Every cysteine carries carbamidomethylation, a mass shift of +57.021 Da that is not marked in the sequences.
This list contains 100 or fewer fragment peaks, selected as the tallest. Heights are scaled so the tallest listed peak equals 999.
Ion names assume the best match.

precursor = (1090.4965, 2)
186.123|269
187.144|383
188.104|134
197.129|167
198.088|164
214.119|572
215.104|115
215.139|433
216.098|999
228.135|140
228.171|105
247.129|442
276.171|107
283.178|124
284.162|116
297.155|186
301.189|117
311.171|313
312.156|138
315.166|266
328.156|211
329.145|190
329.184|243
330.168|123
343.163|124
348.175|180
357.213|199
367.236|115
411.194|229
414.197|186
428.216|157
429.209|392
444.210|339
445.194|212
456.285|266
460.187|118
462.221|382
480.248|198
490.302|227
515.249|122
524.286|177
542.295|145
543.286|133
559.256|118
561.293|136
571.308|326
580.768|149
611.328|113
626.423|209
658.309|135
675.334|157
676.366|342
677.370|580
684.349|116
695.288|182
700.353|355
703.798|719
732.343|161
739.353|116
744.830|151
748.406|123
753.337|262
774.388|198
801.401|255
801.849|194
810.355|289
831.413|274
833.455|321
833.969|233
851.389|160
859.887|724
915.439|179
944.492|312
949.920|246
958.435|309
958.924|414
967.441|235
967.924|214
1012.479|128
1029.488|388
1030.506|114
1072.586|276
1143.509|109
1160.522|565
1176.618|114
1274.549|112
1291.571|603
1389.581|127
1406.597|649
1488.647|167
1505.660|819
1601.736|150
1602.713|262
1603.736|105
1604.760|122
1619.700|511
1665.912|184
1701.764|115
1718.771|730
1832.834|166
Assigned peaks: 186.123 internal VN-CO, 187.144 internal TL-CO, 188.104 internal TN-CO, 197.129 internal TL-H2O, 198.088 internal TN-H2O, 214.119 internal VN, 215.104 internal VD, 215.139 internal TL, 216.098 internal TN, 228.171 b2, 247.129 y2, 297.155 internal VNT-H2O, 311.171 internal NTL-H2O, 315.166 internal VNT, 329.145 internal DVN, 329.184 internal NTL, 330.168 y3-H2O, 348.175 y3, 357.213 b3, 428.216 internal DVNV, 429.209 internal NVNT, 444.210 y4-H2O, 445.194 y4-NH3, 456.285 b4, 460.187 internal MDVN, 462.221 y4, 515.249 b9++, 543.286 y5-H2O, 561.293 y5, 571.308 b5, 580.768 b10++, 658.309 y6-NH3, 675.334 y6, 695.288 b12-NH3++, 700.353 b6, 703.798 b12++, 744.830 b13-NH3++, 753.337 b13++, 774.388 y7, 801.401 b7, 801.849 b14-NH3++, 810.355 b14++, 851.389 b15-NH3++, 859.887 b15++, 915.439 b8, 958.435 b17-H2O++, 958.924 b17-NH3++, 967.441 b17++, 1029.488 b9, 1143.509 b10-NH3, 1160.522 b10, 1274.549 b11-NH3, 1291.571 b11, 1389.581 b12-NH3, 1406.597 b12, 1488.647 b13-NH3, 1505.660 b13, 1619.700 b14, 1701.764 b15-NH3, 1718.771 b15, 1832.834 b16
Candidate sequences:
1. KVEVDETNNMMDVNVNTLD: 0.99
Elemental formula: C88H146N24O36S2
Calculated monoisotopic mass: 2178.9773 Da
Intensity explained: 71%
Bonds covered: 16 of 18
Protein: Uncharacterized protein (PSYICH_LOCUS1754, A0A9P0CJC7)
Position in protein: 67-85
Precursor neutral mass: 2178.978 Da
Termini: one end was not made by the enzyme
Order taken from the database: K1-V2, L18-D19

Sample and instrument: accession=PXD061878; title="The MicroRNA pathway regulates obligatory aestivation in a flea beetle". Biological source: Psylliodes chrysocephalus. Conditions of this sample: material: whole body, adult females (pool of 4). Protease used: trypsin. Fragmentation by HCD; spectra measured on Q Exactive.